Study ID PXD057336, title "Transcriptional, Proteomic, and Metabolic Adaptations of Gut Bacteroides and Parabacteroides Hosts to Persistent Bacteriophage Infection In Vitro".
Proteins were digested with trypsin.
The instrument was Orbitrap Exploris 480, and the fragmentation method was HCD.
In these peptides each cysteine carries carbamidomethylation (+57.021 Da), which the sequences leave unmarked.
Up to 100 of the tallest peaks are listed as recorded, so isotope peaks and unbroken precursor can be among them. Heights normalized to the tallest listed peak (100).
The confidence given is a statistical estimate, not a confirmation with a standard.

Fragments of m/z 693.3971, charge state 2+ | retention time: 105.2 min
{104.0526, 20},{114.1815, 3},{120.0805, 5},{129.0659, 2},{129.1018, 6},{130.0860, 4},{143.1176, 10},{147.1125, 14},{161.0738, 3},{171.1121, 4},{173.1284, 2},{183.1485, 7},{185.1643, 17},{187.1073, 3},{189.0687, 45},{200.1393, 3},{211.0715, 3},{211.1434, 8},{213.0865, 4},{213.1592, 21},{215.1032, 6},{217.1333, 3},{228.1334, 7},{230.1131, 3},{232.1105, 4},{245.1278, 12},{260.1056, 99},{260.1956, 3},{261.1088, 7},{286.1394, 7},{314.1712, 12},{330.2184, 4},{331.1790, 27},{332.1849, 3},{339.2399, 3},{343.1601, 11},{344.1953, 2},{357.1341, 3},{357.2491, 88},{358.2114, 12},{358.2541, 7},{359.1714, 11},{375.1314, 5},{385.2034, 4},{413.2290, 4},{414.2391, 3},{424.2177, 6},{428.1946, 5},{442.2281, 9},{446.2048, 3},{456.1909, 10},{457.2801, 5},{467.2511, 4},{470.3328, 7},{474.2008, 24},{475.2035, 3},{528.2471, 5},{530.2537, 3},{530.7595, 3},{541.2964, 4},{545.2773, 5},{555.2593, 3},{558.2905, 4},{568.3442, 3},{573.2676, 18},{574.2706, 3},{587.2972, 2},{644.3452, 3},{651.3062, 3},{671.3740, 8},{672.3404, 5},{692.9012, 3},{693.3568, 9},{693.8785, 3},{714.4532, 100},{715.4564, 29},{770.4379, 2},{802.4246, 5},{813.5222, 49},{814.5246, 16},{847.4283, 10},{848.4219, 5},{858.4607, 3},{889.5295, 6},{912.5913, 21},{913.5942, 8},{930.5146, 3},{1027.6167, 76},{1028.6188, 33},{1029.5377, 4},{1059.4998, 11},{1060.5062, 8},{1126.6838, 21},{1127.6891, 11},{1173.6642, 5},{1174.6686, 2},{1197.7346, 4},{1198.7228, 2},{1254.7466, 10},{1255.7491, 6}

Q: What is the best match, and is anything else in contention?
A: MGAVDVVPFIPIK (near certain)

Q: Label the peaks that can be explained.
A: 104.0526 -> imm M | 120.0805 -> imm F | 129.0659 -> int. GA | 129.1018 -> y1-H2O | 130.0860 -> y1-NH3 | 143.1176 -> int. AV-CO | 147.1125 -> y1 | 161.0738 -> a2 | 171.1121 -> int. AV | 183.1485 -> int. IP-CO | 187.1073 -> int. VD-CO | 189.0687 -> b2 | 211.1434 -> int. IP | 215.1032 -> int. VD | 217.1333 -> int. PF-CO | 228.1334 -> int. GAV | 232.1105 -> a3 | 245.1278 -> int. PF | 260.1056 -> b3 | 260.1956 -> y2 | 261.1088 -> b3 iso1 | 286.1394 -> int. AVD | 314.1712 -> int. VDV | 331.1790 -> a4 | 332.1849 -> a4 iso1 | 339.2399 -> y3-H2O | 343.1601 -> int. GAVD | 344.1953 -> int. VPF | 357.2491 -> y3 | 358.2114 -> int. PFI | 358.2541 -> y3 iso1 | 359.1714 -> b4 | 446.2048 -> a5 | 456.1909 -> b5-H2O | 457.2801 -> int. VPFI | 470.3328 -> y4 | 474.2008 -> b5 | 475.2035 -> b5 iso1 | 545.2773 -> a6 | 555.2593 -> b6-H2O | 568.3442 -> int. PFIPI | 573.2676 -> b6 | 574.2706 -> b6 iso1 | 644.3452 -> a7 | 672.3404 -> b7 | 714.4532 -> y6 | 715.4564 -> y6 iso1 | 813.5222 -> y7 | 814.5246 -> y7 iso1 | 912.5913 -> y8 | 913.5942 -> y8 iso1 | 1027.6167 -> y9 | 1028.6188 -> y9 iso1 | 1029.5377 -> b10 | 1126.6838 -> y10 | 1127.6891 -> y10 iso1 | 1254.7466 -> y12 | 1255.7491 -> y12 iso1